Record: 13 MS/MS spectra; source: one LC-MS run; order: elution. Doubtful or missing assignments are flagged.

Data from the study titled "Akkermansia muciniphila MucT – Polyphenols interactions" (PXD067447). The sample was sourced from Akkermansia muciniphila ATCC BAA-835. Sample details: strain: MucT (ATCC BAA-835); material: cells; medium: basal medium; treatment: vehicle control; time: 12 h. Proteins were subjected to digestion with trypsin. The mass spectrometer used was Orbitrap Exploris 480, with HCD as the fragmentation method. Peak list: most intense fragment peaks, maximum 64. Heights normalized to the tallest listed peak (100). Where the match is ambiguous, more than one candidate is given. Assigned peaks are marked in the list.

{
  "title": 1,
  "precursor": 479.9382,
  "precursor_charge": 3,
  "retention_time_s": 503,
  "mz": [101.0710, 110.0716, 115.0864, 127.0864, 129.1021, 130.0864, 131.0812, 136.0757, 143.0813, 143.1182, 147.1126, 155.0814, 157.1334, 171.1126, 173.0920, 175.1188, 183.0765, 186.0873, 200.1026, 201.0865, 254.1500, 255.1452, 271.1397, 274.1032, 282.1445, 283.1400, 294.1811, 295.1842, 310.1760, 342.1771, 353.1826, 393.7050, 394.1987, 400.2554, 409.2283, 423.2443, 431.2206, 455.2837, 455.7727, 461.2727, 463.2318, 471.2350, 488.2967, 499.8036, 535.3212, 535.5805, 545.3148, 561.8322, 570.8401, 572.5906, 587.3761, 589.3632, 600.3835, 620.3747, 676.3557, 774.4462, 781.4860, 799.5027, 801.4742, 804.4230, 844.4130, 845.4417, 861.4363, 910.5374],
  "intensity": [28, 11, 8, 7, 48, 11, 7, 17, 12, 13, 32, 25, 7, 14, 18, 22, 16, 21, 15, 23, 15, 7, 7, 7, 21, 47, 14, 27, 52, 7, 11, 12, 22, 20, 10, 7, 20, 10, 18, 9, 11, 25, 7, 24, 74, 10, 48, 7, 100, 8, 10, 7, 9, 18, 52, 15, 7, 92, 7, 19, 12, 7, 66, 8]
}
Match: unknown

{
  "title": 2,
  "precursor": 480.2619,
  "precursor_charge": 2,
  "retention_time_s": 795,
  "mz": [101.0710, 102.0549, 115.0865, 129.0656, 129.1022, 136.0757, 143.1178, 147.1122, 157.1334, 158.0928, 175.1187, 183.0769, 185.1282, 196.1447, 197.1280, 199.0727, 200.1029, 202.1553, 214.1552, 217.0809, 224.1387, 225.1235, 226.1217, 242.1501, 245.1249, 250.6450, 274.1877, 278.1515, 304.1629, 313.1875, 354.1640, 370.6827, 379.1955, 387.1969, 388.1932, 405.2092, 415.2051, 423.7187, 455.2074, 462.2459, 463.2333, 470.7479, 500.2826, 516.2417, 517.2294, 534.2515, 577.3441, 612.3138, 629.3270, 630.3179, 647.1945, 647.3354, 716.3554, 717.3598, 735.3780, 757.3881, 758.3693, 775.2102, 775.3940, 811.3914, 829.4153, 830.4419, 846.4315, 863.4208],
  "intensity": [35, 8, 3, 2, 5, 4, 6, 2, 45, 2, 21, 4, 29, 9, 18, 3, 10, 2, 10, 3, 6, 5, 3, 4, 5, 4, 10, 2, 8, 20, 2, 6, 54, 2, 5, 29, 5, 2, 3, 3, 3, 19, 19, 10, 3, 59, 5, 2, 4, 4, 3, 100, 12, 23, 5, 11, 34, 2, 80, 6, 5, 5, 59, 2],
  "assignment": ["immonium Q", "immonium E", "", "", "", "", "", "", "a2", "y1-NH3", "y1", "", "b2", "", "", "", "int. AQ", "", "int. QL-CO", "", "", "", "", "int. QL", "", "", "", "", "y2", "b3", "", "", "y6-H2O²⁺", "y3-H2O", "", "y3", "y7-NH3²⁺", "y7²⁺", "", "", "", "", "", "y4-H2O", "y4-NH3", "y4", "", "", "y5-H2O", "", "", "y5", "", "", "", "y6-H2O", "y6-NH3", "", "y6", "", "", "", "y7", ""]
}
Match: LAQLETER
Match confidence: 99%
Close rivals: n/a
Bonds covered: 7 of 7
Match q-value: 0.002
Protein: Phosphoribosylformylglycinamidine synthase (Amuc_0535, B2UP03)
Protein's organism: Akkermansia muciniphila

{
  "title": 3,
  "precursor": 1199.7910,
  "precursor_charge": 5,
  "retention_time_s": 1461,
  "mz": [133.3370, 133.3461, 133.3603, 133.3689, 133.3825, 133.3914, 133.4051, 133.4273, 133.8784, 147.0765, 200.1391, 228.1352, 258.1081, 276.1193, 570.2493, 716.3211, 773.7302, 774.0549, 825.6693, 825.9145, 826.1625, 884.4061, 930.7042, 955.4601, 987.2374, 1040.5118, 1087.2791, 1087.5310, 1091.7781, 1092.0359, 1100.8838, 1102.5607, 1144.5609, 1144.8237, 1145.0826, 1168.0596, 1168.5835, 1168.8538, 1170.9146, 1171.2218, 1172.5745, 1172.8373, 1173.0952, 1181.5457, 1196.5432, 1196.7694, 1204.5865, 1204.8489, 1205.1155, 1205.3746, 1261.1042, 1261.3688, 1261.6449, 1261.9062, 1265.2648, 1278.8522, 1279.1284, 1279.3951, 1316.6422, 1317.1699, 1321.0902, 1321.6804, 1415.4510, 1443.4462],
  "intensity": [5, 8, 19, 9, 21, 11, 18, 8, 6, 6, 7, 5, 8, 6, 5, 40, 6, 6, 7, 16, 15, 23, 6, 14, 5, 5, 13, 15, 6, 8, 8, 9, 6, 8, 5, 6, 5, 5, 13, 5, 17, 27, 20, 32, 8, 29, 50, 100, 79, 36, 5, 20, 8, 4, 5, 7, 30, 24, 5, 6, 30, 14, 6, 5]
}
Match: none found

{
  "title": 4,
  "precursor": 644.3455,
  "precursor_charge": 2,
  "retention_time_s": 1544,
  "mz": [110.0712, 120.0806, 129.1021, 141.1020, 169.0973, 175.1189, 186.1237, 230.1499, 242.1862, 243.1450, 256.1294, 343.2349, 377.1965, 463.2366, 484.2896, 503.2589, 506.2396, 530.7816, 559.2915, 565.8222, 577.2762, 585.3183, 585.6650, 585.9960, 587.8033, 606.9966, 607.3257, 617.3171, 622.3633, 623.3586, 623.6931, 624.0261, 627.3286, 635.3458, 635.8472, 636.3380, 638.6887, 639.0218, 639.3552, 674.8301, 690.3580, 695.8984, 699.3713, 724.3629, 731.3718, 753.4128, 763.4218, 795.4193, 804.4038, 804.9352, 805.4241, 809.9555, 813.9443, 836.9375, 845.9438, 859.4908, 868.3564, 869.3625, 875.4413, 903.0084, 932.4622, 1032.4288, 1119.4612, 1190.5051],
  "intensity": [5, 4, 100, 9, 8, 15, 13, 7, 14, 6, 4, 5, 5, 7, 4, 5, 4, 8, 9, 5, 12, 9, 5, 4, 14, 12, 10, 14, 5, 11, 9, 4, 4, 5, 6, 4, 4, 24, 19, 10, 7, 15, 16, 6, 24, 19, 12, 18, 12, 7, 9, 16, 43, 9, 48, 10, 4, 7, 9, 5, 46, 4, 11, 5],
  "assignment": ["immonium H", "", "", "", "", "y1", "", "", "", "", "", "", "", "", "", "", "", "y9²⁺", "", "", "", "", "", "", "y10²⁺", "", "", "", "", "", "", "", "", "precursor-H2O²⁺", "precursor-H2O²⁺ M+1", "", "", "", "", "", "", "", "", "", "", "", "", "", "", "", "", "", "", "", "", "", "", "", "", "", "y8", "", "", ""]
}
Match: LNKHYASVAER
Match confidence: 60%
Close rivals: anything else 40%

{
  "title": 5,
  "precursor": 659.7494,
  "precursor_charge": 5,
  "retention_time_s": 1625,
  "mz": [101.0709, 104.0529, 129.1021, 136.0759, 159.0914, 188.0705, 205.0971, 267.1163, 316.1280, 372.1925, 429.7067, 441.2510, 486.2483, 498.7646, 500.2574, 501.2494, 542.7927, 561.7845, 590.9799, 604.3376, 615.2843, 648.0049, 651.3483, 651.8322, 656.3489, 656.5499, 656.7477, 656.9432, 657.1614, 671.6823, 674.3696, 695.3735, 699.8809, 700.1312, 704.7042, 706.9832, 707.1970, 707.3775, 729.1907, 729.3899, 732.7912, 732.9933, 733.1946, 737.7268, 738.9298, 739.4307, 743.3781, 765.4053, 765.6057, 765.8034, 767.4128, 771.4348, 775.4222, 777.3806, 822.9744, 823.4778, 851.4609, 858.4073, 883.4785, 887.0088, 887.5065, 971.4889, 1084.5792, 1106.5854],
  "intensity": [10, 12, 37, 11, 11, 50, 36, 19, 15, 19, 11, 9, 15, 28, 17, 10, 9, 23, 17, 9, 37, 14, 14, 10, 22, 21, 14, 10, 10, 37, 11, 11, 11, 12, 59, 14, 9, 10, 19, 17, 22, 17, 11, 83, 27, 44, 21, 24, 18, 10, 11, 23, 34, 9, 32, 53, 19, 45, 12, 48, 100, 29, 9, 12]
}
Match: unassigned

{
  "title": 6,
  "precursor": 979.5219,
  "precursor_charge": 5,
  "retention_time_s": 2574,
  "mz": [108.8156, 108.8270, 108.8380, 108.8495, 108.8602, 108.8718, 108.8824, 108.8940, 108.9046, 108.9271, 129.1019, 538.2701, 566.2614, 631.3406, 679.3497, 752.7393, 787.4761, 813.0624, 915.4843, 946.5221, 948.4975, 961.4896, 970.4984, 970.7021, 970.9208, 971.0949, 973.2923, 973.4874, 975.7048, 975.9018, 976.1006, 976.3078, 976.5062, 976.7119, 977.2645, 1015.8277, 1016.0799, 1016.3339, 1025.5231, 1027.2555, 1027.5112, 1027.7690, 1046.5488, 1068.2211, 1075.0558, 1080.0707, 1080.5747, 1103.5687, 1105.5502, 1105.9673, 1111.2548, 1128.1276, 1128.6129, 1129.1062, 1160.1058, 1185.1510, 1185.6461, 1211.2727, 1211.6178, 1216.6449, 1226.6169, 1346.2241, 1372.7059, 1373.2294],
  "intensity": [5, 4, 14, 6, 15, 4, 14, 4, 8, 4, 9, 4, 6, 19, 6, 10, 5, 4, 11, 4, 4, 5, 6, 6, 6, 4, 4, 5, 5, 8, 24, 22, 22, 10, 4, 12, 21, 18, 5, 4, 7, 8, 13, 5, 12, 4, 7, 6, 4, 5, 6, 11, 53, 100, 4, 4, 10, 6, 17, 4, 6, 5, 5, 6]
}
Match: no peptide assigned

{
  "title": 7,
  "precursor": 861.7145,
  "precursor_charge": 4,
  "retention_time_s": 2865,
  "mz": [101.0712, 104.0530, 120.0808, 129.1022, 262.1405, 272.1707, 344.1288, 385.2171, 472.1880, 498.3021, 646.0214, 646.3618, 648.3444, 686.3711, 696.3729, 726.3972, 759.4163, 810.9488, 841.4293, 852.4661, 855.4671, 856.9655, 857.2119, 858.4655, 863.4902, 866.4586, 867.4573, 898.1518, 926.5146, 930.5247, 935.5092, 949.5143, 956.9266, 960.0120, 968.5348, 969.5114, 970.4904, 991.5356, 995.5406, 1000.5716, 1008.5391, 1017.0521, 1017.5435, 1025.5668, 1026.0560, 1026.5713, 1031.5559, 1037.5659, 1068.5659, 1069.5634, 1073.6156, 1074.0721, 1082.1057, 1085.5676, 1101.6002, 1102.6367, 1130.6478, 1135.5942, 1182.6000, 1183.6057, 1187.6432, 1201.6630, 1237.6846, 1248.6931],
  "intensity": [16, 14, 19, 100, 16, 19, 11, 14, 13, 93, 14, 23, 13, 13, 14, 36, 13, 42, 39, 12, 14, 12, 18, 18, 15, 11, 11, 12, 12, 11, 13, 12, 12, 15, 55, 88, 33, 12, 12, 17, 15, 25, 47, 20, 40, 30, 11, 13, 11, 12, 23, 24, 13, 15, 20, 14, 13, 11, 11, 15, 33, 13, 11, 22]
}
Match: unassigned

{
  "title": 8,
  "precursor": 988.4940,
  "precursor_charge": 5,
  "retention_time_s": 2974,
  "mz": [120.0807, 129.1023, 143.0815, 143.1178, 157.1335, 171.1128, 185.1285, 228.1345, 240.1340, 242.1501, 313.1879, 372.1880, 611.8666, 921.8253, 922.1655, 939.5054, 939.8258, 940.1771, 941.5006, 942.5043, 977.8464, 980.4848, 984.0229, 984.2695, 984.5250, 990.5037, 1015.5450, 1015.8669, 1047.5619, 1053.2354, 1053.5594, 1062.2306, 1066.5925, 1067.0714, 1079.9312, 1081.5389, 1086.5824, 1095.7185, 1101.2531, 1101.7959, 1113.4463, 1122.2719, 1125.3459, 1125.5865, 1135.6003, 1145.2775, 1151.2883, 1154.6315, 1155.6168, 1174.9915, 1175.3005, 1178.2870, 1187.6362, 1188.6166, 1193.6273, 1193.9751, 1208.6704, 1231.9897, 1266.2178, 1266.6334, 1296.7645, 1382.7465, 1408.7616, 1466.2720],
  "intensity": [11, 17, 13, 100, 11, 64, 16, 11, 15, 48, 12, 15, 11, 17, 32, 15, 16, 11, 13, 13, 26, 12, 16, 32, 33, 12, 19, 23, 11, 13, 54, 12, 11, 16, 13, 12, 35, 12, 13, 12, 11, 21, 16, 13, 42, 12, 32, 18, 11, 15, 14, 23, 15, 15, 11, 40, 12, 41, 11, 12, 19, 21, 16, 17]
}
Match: none found

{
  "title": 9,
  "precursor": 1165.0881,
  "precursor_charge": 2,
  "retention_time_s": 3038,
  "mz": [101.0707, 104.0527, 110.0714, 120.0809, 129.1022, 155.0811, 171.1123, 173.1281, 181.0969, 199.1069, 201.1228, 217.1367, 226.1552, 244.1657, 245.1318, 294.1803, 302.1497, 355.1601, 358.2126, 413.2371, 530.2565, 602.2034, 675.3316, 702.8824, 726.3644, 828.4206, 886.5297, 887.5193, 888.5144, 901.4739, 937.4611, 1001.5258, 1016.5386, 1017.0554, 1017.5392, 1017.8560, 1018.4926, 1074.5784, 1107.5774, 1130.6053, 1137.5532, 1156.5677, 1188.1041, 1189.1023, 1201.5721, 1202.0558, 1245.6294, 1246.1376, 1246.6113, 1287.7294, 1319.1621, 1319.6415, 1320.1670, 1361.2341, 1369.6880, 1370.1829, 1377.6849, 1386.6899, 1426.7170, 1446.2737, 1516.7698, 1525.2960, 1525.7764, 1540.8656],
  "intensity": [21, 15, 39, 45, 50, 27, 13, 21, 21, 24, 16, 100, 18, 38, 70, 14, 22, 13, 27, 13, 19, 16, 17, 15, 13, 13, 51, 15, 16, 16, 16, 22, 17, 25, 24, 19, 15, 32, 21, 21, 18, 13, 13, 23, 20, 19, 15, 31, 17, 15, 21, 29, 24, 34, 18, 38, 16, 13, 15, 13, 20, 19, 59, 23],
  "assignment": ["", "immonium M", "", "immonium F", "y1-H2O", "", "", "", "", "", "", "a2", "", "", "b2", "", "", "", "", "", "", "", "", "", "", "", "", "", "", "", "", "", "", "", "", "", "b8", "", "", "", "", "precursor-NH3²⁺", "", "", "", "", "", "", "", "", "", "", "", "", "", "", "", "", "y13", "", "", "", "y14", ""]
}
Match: MLPYLWVDSPVGYVLNGFMK
Match confidence: 40%
Close rivals: anything else 60%

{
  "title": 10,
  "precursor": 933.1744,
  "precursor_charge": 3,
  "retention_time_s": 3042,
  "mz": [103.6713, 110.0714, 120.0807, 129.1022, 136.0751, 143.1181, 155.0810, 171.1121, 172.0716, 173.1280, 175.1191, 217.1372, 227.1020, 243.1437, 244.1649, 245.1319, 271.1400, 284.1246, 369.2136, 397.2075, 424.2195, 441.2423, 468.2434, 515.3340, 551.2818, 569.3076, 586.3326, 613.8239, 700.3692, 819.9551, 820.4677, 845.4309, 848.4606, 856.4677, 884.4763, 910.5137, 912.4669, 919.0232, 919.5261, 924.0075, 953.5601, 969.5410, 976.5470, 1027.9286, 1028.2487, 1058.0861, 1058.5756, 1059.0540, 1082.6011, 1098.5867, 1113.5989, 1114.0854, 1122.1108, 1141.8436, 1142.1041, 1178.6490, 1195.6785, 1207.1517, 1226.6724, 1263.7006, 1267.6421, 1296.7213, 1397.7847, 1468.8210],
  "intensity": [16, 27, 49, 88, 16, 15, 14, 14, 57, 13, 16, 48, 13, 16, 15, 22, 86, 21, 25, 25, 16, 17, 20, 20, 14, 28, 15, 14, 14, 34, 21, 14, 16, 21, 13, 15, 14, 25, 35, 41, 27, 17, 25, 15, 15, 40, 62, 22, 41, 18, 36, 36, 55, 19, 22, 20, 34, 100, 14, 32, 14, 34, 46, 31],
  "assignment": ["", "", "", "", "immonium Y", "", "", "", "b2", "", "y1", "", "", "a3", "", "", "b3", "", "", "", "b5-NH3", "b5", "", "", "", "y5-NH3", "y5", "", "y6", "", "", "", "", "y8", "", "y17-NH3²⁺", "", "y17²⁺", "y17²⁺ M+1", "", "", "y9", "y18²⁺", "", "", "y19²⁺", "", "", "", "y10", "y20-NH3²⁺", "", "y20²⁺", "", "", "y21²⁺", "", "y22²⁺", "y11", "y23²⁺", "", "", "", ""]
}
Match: GNVIGIQYDGLDVLLKELGVNPKGER at M+1
Match confidence: 90%
Close rivals: n/a
Bonds covered: 15 of 25

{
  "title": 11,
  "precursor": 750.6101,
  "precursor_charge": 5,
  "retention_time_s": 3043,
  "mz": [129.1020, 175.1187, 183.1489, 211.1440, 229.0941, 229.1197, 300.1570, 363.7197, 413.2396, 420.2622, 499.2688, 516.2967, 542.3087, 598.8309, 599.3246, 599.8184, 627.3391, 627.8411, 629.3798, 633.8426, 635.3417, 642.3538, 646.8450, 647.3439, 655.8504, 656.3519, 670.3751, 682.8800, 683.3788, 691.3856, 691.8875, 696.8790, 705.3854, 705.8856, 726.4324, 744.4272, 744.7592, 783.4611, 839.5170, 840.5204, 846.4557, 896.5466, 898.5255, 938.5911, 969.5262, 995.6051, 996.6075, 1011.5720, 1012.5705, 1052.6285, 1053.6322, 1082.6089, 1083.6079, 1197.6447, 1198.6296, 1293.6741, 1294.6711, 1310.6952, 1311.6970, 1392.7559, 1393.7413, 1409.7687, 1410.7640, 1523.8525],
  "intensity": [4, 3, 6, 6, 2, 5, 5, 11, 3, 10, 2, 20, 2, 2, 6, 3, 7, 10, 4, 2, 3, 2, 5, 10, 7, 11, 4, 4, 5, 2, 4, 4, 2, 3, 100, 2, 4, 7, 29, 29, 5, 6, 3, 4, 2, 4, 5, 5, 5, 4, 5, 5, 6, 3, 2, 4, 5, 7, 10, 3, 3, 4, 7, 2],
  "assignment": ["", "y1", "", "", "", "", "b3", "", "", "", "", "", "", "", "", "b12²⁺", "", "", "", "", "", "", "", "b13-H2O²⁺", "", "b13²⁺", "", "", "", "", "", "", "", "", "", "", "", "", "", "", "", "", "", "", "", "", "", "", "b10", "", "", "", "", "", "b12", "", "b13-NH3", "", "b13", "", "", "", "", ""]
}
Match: VAEKAIESALEGIFSFKPADMVEQLDLLRPIYR
Match confidence: 55%
Close rivals: anything else 45%
Another precursor seems to contribute: LDALKEILDANGGVLPLPMIR [z=3] - b2 229.1197, b4 413.2396, y4 516.2967, y5 629.3798, b6 670.3751, y6 726.4324, b7 783.4611, y7 839.5170, b8 896.5466, y9 995.6051, b9 1011.5720, y10 1052.6285, b10 1082.6089, b13 1310.6952, b14 1409.7687

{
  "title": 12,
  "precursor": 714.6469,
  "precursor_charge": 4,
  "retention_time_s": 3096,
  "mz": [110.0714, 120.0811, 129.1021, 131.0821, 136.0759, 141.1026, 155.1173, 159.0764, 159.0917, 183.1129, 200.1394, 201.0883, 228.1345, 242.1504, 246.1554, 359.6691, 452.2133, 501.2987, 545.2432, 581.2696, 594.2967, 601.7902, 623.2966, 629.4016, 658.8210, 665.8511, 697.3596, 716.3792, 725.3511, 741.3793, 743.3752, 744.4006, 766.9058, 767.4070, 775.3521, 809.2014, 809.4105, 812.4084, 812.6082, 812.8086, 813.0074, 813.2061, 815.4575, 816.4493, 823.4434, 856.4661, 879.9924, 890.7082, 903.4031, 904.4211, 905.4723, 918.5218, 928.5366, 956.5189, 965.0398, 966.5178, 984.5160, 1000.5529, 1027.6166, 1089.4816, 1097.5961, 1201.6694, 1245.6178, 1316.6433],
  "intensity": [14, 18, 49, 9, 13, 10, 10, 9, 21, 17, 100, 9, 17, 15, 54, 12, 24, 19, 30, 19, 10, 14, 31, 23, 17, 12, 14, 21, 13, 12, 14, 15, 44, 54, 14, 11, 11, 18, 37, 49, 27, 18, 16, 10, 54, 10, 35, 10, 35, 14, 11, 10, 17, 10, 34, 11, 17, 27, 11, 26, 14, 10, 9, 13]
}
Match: no confident match

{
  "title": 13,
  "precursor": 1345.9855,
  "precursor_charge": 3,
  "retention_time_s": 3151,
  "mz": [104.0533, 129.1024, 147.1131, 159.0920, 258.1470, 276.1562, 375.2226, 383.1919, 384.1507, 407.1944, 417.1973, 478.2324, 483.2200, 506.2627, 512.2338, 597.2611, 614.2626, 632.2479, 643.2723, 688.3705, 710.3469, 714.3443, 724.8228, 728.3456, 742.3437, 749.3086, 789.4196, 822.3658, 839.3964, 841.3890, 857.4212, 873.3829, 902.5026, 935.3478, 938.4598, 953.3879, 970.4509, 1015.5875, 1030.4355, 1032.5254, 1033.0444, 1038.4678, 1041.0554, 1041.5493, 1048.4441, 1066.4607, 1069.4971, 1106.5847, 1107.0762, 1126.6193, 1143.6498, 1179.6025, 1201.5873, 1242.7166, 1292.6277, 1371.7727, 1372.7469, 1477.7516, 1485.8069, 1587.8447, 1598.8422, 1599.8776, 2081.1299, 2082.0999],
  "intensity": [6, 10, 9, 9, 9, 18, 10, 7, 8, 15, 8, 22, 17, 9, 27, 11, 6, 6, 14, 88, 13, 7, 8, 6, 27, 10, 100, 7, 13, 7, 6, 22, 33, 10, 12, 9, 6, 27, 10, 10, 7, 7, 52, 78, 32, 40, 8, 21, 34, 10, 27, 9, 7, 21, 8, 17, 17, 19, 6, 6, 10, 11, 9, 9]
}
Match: unassigned